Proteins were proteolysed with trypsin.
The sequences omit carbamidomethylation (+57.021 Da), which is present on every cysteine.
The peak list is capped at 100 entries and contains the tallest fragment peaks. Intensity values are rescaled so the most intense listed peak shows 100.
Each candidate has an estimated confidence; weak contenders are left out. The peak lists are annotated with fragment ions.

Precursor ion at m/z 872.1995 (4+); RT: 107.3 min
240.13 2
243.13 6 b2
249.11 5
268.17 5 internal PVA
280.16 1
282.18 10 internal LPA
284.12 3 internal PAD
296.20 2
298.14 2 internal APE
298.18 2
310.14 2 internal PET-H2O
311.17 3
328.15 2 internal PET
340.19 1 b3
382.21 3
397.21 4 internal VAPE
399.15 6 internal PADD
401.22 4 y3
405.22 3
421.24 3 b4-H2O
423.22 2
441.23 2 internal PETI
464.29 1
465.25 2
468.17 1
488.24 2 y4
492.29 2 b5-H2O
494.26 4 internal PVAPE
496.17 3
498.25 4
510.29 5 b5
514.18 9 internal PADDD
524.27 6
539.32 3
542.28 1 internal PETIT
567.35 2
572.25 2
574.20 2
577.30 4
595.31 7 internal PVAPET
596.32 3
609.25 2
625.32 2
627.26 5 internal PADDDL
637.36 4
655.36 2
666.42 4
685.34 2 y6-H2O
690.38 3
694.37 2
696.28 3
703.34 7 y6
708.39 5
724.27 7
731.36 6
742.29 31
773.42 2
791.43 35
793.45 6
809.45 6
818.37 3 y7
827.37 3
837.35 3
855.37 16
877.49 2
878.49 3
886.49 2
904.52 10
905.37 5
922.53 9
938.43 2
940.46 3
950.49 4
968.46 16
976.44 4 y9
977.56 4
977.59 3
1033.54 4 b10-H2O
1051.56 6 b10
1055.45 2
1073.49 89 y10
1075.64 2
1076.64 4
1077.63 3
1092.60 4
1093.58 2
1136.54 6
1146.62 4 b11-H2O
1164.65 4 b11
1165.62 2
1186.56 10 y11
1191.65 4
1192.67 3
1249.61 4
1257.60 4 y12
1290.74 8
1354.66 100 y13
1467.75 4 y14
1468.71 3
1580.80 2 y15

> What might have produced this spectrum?
EIPVAPETITLPADDDLDLLPALPASDNTSPER
Assignment confidence: 90%